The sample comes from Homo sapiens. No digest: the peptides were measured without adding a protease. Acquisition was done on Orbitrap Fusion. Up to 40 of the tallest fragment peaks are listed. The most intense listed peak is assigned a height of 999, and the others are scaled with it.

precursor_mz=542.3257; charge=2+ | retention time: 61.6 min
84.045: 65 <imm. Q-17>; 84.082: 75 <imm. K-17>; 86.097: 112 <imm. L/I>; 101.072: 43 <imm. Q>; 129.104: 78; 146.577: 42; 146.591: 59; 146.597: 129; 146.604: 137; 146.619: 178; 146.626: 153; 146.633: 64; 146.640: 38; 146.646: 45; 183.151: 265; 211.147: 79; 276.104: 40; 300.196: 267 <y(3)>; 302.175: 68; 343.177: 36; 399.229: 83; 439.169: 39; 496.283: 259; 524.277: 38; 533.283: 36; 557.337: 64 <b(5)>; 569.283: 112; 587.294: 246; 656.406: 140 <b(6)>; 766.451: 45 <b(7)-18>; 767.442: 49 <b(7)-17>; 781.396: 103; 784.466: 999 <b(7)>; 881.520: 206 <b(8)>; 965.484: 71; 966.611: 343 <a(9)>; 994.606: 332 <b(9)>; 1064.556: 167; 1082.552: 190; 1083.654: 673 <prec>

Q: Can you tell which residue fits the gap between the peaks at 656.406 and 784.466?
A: With a residue mass of 128.059, glutamine (Q) matches the gap of 128.060.

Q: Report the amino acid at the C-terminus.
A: A, that is, alanine.

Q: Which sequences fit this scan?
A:
1. KLLDSVQPIA: 99%
Likely interfering peptide: QM[Oxidation]PTLPPPSV/2 at m/z 541.78, with b(2) 276.104, y(3) 302.175, y(4) 399.229, y(5) 496.283, b(5) 587.294, b(9) 965.484